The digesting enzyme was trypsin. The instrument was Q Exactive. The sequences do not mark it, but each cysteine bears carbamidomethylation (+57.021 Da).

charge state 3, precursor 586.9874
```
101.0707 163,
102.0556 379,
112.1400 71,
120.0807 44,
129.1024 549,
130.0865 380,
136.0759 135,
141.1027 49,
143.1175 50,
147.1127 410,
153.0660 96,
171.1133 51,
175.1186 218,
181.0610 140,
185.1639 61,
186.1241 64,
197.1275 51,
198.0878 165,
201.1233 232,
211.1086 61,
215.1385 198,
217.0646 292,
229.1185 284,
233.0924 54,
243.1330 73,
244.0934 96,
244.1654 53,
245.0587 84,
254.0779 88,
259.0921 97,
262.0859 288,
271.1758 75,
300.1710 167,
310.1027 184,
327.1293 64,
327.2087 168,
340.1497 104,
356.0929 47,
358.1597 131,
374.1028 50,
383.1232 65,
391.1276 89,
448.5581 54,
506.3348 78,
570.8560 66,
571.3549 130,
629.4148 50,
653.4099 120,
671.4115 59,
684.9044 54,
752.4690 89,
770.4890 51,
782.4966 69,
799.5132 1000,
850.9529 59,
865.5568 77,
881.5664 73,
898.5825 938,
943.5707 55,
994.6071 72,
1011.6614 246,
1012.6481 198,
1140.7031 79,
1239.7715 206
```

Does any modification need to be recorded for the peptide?
Yes, the peptide bears oxidation on M1.

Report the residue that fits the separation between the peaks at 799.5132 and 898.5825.
With a residue mass of 99.0684, valine (V) matches the gap of 99.0693.

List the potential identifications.
M[+15.9949]NEEVEIVGIRPTKK
Assignment confidence: very strong

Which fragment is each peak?
147.11: y1
629.41: y5
799.51: y7
898.58: y8
1011.66: y9
506.33: y9++
1140.70: y10
570.86: y10++
1239.77: y11
684.90: y12++
262.09: b2
391.13: b3
129.10: y1-H2O
130.09: y1-NH3
782.50: y7-NH3
881.57: y8-NH3
198.09: b2-CH4SO
245.06: b2-NH3
327.13: b3-CH4SO
374.10: b3-NH3
143.12: internal GI-CO
171.11: internal GI
201.12: internal EV-CO
211.11: internal EV-H2O
215.14: internal EI-CO
229.12: internal EV
243.13: internal EI
244.09: internal NE
259.09: internal EE
340.15: internal EEV-H2O
358.16: internal EEV
102.06: immonium E